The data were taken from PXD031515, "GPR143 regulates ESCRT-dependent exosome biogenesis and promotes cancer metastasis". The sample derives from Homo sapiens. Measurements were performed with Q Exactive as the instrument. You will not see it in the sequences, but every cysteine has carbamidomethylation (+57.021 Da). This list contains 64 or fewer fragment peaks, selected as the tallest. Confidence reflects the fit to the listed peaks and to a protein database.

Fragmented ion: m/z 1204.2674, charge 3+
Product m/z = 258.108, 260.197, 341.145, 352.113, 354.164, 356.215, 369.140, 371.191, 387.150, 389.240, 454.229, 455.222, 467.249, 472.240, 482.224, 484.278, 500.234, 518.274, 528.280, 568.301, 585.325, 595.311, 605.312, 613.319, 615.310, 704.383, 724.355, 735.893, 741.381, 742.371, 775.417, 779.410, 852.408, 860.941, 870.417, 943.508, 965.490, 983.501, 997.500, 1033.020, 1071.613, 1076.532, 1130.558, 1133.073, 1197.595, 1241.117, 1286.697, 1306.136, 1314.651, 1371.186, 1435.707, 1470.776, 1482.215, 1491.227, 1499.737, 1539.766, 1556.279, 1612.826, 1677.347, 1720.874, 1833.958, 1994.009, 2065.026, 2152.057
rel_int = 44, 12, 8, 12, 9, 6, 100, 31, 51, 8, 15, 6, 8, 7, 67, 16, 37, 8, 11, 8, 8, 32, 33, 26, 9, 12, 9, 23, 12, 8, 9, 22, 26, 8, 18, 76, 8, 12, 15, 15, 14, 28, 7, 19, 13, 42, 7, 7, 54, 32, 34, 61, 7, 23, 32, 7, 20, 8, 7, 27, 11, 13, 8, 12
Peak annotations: {"b2": 258.108, "y2": 260.197, "ELL internal": 356.215, "b3-H2O": 369.140, "QEL internal": 371.191, "b3": 387.150, "y3": 389.240, "a4": 472.240, "b4-H2O": 482.224, "QELL internal": 484.278, "b4": 500.234, "PSSQK internal": 528.280, "a5": 585.325, "b5-H2O": 595.311, "y5": 605.312, "b5": 613.319, "y6": 704.383, "b6-NH3": 724.355, "y14²⁺": 735.893, "b6": 741.381, "y7": 775.417, "y15²⁺": 779.410, "b7-H2O": 852.408, "y16²⁺": 860.941, "b7": 870.417, "y9": 943.508, "b8-H2O": 965.490, "b8": 983.501, "y18²⁺": 997.500, "y19²⁺": 1033.020, "y10": 1071.613, "y20²⁺": 1076.532, "y21²⁺": 1133.073, "y22²⁺": 1197.595, "y23²⁺": 1241.117, "y12": 1286.697, "y24-NH3²⁺": 1306.136, "y24²⁺": 1314.651, "y25²⁺": 1371.186, "y26²⁺": 1435.707, "y14": 1470.776, "y27-NH3²⁺": 1491.227, "y27²⁺": 1499.737, "y28²⁺": 1556.279, "y29²⁺": 1612.826, "y30²⁺": 1677.347, "y16": 1720.874, "y17": 1833.958, "y18": 1994.009, "y19": 2065.026, "y20": 2152.057}
Likeliest peptide: EQELLQELFSELSACLYSPSSQKPAAVSEELK (very high)
Molecular formula: C158H252N38O56S | Calculated mass: 3609.7760 Da | Precursor mass error: +1.2 ppm | Matched intensity: 92% | Cleavages seen: 25 of 31 | Protein match: TELO2-interacting protein 1 homolog (TTI1, O43156) | Neutral mass: 3609.780 Da | Order taken from the database: E1-Q2, P19-S20, S21-Q22, P24-A25, S28-E29, L31-K32